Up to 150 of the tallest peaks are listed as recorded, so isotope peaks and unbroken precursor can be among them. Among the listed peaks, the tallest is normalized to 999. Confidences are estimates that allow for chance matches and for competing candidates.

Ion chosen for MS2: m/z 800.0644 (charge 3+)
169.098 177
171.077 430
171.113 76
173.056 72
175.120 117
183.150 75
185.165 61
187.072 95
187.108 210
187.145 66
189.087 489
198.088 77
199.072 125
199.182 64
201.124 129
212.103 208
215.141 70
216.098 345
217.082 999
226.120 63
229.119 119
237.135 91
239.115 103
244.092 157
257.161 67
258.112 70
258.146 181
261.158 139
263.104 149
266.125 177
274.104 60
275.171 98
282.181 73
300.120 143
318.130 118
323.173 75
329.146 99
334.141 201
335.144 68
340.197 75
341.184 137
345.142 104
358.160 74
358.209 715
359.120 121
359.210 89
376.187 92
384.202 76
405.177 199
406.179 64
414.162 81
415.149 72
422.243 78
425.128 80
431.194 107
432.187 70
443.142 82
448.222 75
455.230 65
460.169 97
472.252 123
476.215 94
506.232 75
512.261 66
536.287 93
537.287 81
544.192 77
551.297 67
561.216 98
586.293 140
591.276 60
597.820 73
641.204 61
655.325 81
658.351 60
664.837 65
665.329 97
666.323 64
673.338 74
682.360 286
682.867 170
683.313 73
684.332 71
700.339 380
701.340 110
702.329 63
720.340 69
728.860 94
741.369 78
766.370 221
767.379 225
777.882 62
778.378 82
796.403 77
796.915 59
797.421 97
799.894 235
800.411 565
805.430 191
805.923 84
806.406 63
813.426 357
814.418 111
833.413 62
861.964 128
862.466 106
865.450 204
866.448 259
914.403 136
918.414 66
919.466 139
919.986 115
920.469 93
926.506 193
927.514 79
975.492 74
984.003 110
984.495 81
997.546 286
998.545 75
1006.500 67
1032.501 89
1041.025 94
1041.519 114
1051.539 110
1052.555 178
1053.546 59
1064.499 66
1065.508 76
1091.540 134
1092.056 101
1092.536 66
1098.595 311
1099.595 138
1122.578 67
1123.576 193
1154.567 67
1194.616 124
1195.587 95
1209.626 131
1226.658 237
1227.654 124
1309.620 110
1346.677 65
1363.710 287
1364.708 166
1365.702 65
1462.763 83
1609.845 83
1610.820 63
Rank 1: TDTNEDIFVHQTAIINNNPNK
Assignment confidence: 0.99
Also possible: none
Calculated mass: 2397.1561 Da; Precursor error: +6.4 ppm; Explained intensity: 53%; Bond coverage: 18 of 20; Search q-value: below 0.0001; Organism: Caenorhabditis elegans; Observed mass: 2397.171 Da
What each peak is:
  217.082 b2
  358.209 y3
  189.087 a2
  700.339 y6
  813.426 y7
  216.098 TN internal
  1098.595 y10
  1363.710 y12
  682.360 y12(2+)
  997.546 y9
  1226.658 y11
  212.103 NP internal
  926.506 y8
  805.430 y14(2+)
  266.125 HQ internal
  682.867 y12(2+) iso1
  1364.708 y12 iso1
  244.092 NE internal
  300.120 b3-H2O
  586.293 y5
  261.158 y2
  1099.595 y10 iso1
  341.184 y3-NH3
  1091.540 y19(2+)
  1209.626 y11-NH3
  201.124 DI-CO internal
  861.964 y15(2+)
  199.072 b2-H2O
  1227.654 y11 iso1
  472.252 y4
  359.120 NED internal
  229.119 DI internal
  318.130 b3
  1041.519 y18(2+) iso1
  984.003 y17(2+)
  701.340 y6 iso1
  862.466 y15(2+) iso1
  345.142 TNE internal
  561.216 b5
  460.169 DTNE internal
  797.421 y14-NH3(2+) iso1
  1041.025 y18(2+)
  376.187 DIF internal
  237.135 VH internal
  1032.501 y18-NH3(2+)
  359.210 y3 iso1
  1609.845 y14
  1462.763 y13
  414.162 b4-H2O
  927.514 y8 iso1
  198.088 TN-H2O internal
  544.192 b5-NH3
  796.403 y7-NH3
  384.202 FVH internal
  998.545 y9 iso1
  340.197 y3-H2O
  358.160 EDI internal
  975.492 y17-NH3(2+)
  683.313 y6-NH3
  415.149 b4-NH3
  512.261 FVHQ internal
  1365.702 y12 iso2
  1346.677 y12-NH3
  455.230 y4-NH3
  796.915 y14-NH3(2+)

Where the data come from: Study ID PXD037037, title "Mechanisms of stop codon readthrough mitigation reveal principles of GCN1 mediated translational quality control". Species in the dataset: Caenorhabditis elegans and Homo sapiens. Proteins were proteolysed with trypsin. Fragmentation by HCD; spectra measured on Q Exactive HF.